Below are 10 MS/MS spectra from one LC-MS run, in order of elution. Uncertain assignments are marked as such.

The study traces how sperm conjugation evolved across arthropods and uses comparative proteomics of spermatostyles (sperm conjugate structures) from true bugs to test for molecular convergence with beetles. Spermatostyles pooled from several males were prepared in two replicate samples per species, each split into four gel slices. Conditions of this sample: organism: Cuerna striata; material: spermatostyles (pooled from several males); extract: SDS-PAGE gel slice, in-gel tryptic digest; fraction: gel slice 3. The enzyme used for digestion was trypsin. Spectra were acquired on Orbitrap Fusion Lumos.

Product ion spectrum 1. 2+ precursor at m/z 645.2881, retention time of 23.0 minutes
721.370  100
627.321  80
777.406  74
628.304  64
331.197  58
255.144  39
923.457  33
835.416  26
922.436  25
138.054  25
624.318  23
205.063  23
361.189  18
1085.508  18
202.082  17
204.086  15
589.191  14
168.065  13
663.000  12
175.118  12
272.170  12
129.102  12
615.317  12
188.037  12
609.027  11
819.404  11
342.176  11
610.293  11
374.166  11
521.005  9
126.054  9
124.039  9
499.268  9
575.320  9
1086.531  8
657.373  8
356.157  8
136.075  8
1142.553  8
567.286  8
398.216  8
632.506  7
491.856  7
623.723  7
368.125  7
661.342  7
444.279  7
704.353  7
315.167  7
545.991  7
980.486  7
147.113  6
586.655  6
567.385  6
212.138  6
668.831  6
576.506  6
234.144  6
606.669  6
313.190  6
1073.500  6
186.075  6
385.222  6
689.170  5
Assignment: GM(ox)YSNPPSHGAR
Certainty: very strong, 99%
Modifications: oxidation on M2
Peak assignments: 136.08 imm Y; 175.12 y1; 205.06 b2; 361.19 y7^2+; 368.13 b3; 624.32 y6; 704.35 y7-NH3; 721.37 y7; 835.42 y8; 922.44 y9; 1085.51 y10

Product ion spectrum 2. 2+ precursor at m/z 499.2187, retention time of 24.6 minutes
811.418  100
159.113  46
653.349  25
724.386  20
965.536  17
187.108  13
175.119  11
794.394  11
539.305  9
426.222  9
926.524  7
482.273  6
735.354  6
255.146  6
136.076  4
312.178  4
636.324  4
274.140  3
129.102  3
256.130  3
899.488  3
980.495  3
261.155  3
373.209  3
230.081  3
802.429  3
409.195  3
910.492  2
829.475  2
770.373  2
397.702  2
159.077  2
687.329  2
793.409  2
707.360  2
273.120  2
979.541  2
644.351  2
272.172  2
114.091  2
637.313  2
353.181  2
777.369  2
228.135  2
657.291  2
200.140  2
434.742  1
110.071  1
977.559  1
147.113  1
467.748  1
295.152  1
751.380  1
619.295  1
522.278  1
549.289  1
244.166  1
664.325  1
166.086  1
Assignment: YM(ox)EANPEK
Certainty: strong, 90%
Modifications: oxidation on M2
Peak assignments: 129.10 y1-H2O; 136.08 imm Y; 147.11 y1; 373.21 y3; 687.33 y6; 770.37 y7-CH4SO

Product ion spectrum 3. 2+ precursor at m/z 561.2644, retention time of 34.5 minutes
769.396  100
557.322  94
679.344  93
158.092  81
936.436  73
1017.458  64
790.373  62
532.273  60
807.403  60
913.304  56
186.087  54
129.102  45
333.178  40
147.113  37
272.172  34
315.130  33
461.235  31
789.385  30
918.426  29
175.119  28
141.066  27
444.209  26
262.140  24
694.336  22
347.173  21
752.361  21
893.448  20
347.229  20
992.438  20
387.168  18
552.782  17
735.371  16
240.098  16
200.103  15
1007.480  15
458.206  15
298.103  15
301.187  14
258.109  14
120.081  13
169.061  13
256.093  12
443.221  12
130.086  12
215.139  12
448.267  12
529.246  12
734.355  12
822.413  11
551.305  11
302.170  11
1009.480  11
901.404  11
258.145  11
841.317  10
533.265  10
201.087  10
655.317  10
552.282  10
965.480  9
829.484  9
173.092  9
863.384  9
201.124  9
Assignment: NAEQFAQADK
Certainty: very strong, 99%
Modifications: none
Peak assignments: 120.08 imm F; 129.10 y1-H2O; 130.09 y1-NH3; 147.11 y1; 158.09 a2; 169.06 b2-NH3; 173.09 int AE-CO; 186.09 b2; 200.10 int AQ; 201.09 int AE; 240.10 int EQ-H2O; 258.11 int EQ; 262.14 y2; 298.10 b3-NH3; 315.13 b3; 333.18 y3; 347.17 int QFA; 443.22 y4-H2O; 444.21 y4-NH3; 461.24 y4; 532.27 y5; 679.34 y6; 789.39 y7-H2O; 790.37 y7-NH3; 807.40 y7; 918.43 y8-H2O; 936.44 y8; 1007.48 y9

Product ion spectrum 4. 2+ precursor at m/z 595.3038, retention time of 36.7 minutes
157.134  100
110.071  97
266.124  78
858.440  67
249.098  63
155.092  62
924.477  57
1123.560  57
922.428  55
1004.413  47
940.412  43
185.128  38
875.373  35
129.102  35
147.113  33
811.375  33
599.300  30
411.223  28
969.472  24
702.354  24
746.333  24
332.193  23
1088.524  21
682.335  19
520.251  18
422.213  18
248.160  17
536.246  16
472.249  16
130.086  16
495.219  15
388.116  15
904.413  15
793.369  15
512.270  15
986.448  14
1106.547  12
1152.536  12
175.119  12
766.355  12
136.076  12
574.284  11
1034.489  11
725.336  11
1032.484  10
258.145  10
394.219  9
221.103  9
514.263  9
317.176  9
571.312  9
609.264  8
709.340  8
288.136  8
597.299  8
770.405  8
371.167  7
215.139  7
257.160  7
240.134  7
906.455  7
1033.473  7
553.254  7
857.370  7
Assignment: HQPGPVYTYK
Certainty: very strong, 98%
Modifications: none
Peak assignments: 110.07 imm H; 129.10 y1-H2O; 130.09 y1-NH3; 136.08 imm Y; 147.11 y1; 249.10 b2-NH3; 266.12 b2; 411.22 y3; 514.26 int PGPVY; 574.28 y4; 770.41 y6; 924.48 y8

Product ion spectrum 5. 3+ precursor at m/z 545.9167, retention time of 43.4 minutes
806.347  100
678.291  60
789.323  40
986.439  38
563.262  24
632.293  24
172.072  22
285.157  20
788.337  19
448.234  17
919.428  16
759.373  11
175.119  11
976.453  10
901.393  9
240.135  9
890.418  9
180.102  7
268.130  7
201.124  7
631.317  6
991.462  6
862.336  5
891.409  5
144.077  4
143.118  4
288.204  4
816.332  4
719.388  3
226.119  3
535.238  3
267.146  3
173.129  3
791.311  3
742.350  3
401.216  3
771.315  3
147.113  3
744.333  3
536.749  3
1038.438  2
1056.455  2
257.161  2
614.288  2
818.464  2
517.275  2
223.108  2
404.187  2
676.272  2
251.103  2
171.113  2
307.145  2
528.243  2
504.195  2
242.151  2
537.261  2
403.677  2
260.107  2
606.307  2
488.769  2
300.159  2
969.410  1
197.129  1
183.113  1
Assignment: LMM(ox)SQKPGDPPMC(cam)K
Certainty: moderate, 70%
Next best: LM(ox)MSQKPGDPPMC(cam)K, very weak, 20%
Peak assignments under the best match: 147.11 y1; 307.15 y2; 535.24 y4; 632.29 y5; 901.39 y8; 986.44 b9-H2O
Likely interfering peptide: NGLQDDC(cam)LR, 2+, precursor 545.75. Ions: 172.07 b2; 175.12 y1; 285.16 b3; 288.20 y2; 448.23 y3; 528.24 b5; 563.26 y4; 678.29 y5; 806.35 y6; 919.43 y7; 976.45 y8

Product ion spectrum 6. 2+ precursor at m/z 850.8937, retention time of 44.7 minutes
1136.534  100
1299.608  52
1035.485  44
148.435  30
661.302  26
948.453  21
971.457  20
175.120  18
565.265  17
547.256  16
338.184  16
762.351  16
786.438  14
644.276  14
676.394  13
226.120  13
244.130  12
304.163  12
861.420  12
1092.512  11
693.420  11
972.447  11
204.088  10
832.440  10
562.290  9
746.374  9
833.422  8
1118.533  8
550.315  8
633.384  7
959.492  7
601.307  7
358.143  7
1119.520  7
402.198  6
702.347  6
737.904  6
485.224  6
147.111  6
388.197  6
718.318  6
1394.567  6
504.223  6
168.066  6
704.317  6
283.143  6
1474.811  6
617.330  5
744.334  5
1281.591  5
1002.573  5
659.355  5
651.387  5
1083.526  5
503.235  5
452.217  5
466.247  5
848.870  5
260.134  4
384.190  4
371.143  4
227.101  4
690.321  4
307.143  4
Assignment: TGDKYTSAVTPM(ox)EER
Certainty: strong, 90%
Modifications: oxidation on M12
Peak assignments: 175.12 y1; 244.13 int DK; 304.16 y2; 384.19 b4-H2O; 402.20 b4; 547.26 b5-H2O; 565.27 b5; 690.32 b13-H2O^2+; 948.45 y8; 1035.49 y9; 1118.53 y10-H2O; 1136.53 y10; 1281.59 y11-H2O; 1299.61 y11

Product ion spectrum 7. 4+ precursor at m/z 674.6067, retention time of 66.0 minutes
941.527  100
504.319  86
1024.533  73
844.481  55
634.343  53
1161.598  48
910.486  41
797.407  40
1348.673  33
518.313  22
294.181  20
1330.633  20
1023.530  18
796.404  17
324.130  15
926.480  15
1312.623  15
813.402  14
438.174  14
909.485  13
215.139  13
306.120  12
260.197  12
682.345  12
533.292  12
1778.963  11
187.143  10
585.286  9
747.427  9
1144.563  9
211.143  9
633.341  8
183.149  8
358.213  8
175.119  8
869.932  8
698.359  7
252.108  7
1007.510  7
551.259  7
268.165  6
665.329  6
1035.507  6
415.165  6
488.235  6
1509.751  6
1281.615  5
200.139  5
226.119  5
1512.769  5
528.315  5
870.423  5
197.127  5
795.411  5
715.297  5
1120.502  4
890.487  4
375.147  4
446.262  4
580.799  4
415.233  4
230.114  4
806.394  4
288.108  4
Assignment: LTQDENKPIDTKEELPPITSGELK
Certainty: strong, 90%
Modifications: none
Peak assignments: 187.14 a2; 197.13 b2-H2O; 215.14 b2; 260.20 y2; 446.26 y4; 488.24 int TKEE; 533.29 y5; 585.29 int PITSGE; 634.34 y6; 747.43 y7; 844.48 y8; 926.48 b16^2+; 941.53 y9; 1512.77 b13
Likely interfering peptide: GEHNLYDVMIR, 2+, precursor 673.83. Ions: 175.12 y1; 324.13 b3; 438.17 b4; 518.31 y4; 551.26 b5; 633.34 y5; 796.40 y6; 909.49 y7; 1023.53 y8

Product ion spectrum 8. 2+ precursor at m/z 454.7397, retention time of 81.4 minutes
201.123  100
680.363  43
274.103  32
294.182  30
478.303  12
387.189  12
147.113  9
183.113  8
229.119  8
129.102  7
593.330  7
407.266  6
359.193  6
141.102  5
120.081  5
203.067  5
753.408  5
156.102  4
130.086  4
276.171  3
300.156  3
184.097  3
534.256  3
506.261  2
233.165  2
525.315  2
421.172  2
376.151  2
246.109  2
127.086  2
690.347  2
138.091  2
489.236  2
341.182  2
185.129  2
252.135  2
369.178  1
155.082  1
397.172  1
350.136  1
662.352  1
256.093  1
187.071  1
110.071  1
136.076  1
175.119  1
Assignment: DLSDALFK
Certainty: very strong, 99%
Modifications: none
Peak assignments: 120.08 imm F; 129.10 y1-H2O; 130.09 y1-NH3; 147.11 y1; 185.13 int AL; 187.07 int DA; 201.12 a2; 203.07 int SD; 229.12 b2; 256.09 int SDA-H2O; 274.10 int SDA; 276.17 y2-H2O; 294.18 y2; 300.16 int DAL; 387.19 int LSDA; 407.27 y3; 478.30 y4; 593.33 y5; 662.35 y6-H2O; 680.36 y6

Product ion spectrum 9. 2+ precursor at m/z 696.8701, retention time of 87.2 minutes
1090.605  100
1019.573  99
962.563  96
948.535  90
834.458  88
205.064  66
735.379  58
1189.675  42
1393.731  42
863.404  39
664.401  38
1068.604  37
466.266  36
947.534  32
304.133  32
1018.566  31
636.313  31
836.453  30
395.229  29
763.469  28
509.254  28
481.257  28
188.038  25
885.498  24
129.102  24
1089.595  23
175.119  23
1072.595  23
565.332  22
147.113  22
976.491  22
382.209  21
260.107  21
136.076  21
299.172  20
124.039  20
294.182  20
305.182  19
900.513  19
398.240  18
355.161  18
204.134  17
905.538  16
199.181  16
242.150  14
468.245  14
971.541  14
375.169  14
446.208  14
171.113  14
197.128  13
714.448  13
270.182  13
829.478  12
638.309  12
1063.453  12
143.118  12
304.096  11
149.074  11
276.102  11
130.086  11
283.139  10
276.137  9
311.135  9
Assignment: GM(ox)VAAIVVATMTGR
Certainty: very strong, 99%
Modifications: oxidation on M2
Peak assignments: 175.12 y1; 205.06 b2; 242.15 int VAA; 270.18 int VVA; 276.14 a3; 304.13 b3; 375.17 b4; 382.21 b5-CH4SO; 446.21 b5; 636.31 y6; 735.38 y7; 834.46 y8; 947.53 y9; 1018.57 y10

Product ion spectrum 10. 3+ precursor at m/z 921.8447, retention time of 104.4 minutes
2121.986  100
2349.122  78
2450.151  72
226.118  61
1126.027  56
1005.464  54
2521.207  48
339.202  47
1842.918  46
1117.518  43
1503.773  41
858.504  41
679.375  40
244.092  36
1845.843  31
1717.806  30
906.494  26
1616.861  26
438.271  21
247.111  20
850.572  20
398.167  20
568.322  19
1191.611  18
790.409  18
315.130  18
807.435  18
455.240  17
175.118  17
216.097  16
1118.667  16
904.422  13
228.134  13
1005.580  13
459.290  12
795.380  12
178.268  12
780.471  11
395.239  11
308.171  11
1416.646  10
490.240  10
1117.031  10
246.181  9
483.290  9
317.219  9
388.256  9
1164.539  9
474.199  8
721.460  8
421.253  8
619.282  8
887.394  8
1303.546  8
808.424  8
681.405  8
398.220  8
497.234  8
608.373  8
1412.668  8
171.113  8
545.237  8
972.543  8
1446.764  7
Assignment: AAPQLVLGIHFIGPSAGEVVQGYAAAVK
Certainty: strong, 90%
Modifications: none
Peak assignments: 246.18 y2; 317.22 y3; 388.26 y4; 459.29 y5; 679.38 y7; 790.41 y8-NH3; 807.44 y8; 906.49 y9; 1005.58 y10; 1446.76 y15; 1503.77 y16; 1616.86 y17